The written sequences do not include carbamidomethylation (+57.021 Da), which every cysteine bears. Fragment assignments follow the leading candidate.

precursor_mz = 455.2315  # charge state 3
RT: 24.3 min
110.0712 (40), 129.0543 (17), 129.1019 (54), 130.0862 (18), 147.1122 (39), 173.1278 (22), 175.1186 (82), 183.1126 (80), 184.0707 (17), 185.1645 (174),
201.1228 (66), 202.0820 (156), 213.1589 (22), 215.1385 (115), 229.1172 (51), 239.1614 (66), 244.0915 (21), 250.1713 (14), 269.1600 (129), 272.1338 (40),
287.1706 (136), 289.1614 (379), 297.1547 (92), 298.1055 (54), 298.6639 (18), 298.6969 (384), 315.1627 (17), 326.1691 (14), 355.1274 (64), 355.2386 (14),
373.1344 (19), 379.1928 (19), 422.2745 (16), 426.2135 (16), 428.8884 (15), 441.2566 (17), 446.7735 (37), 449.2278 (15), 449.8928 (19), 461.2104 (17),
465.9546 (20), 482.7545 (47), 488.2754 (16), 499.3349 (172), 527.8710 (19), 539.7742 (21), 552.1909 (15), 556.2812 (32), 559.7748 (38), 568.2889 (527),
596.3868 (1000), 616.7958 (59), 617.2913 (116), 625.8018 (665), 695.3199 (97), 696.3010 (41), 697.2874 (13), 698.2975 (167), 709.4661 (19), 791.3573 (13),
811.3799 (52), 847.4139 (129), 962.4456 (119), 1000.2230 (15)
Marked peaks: 175.1186 (y1 +R); 289.1614 (y2 +N); 461.2104 (y4 +GD); 695.3199 (y6 +PH); 426.2135 (y7++ +R); 482.7545 (y8++ +L); 539.7742 (y9++ +N); 568.2889 (y10++ +G); 379.1928 (y10+++); 625.8018 (y11++ +N(+0.98)); 229.1172 (b2 +LN(+0.98)); 272.1338 (y2-NH3); 559.7748 (y10-NH3++); 616.7958 (y11-H2O++); 617.2913 (y11-NH3++); 201.1228 (a2); 449.2278 (precursor-H2O+++); 441.2566 (int(GNLR)); 110.0712 (Imm-H)
Ranking:
1) LN(+0.98)GNLRPHGDNR: very strong, 99%
Mods: deamidation on N2
Calculated monoisotopic mass: 1362.6753 Da
Mass error: -1.9 ppm
From protein: Transcriptional repressor p66-beta (GATAD2B, Q8WXI9)
Location: 79-90
Measured neutral mass: 1362.673 Da
Residues whose order the peaks leave open: P7-H8, G9-D10

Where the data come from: The sample material stems from Homo sapiens. enzyme=trypsin. Which fragmentation method? HCD.